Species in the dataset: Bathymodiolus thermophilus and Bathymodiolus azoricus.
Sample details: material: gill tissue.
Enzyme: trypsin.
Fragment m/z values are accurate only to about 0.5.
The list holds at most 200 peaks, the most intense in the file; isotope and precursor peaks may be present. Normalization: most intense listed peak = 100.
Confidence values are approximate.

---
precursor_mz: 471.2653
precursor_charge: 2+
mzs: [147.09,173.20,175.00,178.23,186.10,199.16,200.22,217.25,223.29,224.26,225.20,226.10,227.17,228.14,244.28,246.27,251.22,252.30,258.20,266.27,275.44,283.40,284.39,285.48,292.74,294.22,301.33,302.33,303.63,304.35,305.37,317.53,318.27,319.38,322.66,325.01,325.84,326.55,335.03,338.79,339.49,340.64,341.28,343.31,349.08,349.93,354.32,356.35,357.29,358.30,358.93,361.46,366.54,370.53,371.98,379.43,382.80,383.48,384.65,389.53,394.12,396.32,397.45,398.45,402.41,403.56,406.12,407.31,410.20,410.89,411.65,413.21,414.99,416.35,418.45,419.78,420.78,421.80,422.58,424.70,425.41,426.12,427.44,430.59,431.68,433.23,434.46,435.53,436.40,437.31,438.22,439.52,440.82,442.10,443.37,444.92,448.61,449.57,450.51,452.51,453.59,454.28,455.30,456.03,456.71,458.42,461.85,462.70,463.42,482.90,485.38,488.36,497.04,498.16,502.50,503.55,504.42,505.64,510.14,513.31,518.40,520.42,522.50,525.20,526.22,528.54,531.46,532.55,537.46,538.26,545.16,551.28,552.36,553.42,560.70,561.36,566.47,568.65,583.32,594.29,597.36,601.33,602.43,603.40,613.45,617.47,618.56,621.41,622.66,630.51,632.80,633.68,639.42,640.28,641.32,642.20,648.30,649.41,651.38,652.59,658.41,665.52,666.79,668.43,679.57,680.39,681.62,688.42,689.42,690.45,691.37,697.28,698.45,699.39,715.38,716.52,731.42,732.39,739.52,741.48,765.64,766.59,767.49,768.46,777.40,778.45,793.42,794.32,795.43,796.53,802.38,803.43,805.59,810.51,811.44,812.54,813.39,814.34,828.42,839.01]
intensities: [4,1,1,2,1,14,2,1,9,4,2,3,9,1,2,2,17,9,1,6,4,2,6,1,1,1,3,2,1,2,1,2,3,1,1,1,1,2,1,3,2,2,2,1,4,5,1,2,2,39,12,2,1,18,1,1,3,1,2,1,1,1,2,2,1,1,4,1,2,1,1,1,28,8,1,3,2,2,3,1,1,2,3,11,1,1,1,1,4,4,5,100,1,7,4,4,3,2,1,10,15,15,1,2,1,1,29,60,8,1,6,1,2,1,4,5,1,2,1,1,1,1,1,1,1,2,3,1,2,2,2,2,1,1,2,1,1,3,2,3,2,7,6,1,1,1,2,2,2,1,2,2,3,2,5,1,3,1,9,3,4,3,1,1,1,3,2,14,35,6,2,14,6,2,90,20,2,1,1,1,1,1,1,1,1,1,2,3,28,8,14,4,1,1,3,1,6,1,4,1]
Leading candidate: LLNM(ox)GLHK
Conf.: 99%
Modified residues: oxidation on M4
Chemical formula: C41H72N12O11S
Monoisotopic mass: 940.5164 Da
Error: -0.4 ppm
Matched intensity: 35%
Labelled peaks: 147.09 is y(1) | 454.28 is y(4) | 601.33 is y(5) | 715.38 is y(6) | 358.30 is y(6)++ | 828.42 is y(7) | 414.99 is y(7)++ | 227.17 is b(2) | 341.28 is b(3) | 658.41 is b(6) | 795.43 is b(7) | 437.31 is y(4)-NH3 | 811.44 is y(7)-NH3 | 641.32 is b(6)-NH3 | 199.16 is a(2) | 462.70 is parent-H2O++ | 455.30 is y(4) 13C | 642.20 is b(6)-NH3 13C | 716.52 is y(6) 13C | 796.53 is b(7) 13C | 812.54 is y(7)-NH3 13C